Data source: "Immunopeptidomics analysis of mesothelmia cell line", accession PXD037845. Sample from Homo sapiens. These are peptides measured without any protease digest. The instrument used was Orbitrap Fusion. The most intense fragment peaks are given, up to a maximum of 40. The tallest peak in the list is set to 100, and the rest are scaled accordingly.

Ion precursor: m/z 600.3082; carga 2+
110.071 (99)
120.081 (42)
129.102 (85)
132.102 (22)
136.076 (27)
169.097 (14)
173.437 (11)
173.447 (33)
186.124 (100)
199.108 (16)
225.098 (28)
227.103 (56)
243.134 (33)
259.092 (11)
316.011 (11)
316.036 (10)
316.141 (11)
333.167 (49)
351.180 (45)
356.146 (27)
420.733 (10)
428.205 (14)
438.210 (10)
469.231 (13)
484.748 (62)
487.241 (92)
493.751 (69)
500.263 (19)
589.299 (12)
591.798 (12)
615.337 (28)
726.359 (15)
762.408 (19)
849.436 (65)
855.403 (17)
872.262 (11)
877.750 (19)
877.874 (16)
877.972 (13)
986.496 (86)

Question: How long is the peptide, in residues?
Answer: Length: 10 residues.

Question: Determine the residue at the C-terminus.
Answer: That is leucine or isoleucine (L/I).

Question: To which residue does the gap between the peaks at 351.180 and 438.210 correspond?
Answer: The two peaks differ by 87.030; this matches serine (S), residue mass 87.032.

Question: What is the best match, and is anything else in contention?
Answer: NVHSFKPEEL
Certainty: almost certain, 99%
Lower-ranked matches: none close

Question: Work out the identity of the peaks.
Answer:
ion	m/z
y1	132.102
y4	487.241
y5	615.337
y6	762.408
y7	849.436
y8	986.496
y8++	493.751
b3	351.180
b4	438.210
y2-H2O	243.134
y4-H2O	469.231
y8-H2O++	484.748
b3-H2O	333.167
a2	186.124
parent-NH3++	591.798
internal PE-CO	199.108
internal HS	225.098
internal PE	227.103
internal EE	259.092
internal PEE	356.146
internal HSFK	500.263
Imm-H	110.071
Imm-F	120.081

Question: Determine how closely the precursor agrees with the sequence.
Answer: The calculated m/z equals 600.3064; accordingly, the error equals +3.0 ppm.